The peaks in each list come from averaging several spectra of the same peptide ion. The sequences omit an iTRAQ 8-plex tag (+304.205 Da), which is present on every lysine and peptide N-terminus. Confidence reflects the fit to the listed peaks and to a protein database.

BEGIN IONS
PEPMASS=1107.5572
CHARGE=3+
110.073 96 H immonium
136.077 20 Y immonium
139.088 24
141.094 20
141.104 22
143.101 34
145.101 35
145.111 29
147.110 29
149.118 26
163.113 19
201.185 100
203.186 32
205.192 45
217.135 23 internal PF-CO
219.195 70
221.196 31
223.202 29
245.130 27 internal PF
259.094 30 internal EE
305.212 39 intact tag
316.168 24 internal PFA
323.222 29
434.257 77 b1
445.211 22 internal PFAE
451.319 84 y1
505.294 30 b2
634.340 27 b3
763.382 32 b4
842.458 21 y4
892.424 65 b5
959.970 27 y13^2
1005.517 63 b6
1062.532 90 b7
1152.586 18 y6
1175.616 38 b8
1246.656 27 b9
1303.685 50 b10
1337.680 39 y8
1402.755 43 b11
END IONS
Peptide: EAEEELGIAGVPFAEHGQFYFEDK
P(correct): 99%
Intensity explained: 64%; Backbone bonds with an ion: 15 of 23; Protein match: Uncharacterized Nudix hydrolase YfcD (yfcD, P65556); Protein positions: 88-111; Species: Escherichia coli

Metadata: Sample origin: Escherichia coli. Fragmentation was done with HCD.